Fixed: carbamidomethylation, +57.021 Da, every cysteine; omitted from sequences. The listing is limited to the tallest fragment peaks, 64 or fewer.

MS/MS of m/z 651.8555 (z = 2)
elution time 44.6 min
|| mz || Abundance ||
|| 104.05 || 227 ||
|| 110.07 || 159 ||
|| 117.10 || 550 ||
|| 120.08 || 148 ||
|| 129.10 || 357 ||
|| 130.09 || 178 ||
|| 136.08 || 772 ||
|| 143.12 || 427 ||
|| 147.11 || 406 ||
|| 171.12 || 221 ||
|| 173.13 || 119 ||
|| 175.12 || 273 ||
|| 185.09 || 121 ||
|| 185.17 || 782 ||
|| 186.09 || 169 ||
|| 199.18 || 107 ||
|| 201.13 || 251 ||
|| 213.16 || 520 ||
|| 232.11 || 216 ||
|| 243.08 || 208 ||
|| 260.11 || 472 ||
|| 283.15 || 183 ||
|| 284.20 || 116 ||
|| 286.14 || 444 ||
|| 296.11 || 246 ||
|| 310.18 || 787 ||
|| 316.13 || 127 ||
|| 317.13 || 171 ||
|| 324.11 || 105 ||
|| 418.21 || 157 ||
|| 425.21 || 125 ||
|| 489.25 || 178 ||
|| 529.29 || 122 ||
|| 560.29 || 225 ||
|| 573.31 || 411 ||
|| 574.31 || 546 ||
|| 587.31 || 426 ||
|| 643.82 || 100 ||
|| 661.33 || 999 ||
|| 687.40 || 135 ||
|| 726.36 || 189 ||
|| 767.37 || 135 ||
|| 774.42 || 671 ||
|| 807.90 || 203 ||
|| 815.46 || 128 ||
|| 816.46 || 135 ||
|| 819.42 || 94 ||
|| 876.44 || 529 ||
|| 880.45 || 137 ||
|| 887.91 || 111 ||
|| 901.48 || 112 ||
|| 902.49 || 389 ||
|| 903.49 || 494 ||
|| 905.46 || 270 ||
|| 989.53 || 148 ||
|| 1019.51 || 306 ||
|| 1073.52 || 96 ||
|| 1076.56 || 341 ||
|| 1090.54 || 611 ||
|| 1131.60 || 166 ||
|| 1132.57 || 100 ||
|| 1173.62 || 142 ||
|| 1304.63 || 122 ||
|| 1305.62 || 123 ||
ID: LVANMITAAGADR
Chance of being right: 0.99
PTMs: none | Monoisotopic mass: 1301.6762 Da | Matched intensity: 32% | Cleavages seen: 9 of 12 | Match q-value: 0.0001 | Measured neutral mass: 1301.696 Da
What each peak is: 661.33 is y7; 185.17 is a2; 774.42 is y8; 1090.54 is y11; 213.16 is b2; 1019.51 is y10; 175.12 is y1; 905.46 is y9; 104.05 is M immonium; 560.29 is y6; 489.25 is y5; 317.13 is internal-ANM; 418.21 is y4; 529.29 is b5; 284.20 is b3; 1073.52 is y11-NH3
Probable second peptide in the scan: MPSIGTAEELEK (2+), giving 147.11 is y1; 316.13 is b3; 819.42 is y7; 876.44 is y8; 989.53 is y9; 1076.56 is y10; 1173.62 is y11

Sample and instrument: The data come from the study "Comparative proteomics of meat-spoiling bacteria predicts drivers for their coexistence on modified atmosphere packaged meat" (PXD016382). The sample: material: bacterial cells; medium: meat simulation medium; time: exponential growth phase. Peptides were generated by digestion with trypsin. Precursors were fragmented using HCD; instrument: Q Exactive HF-X.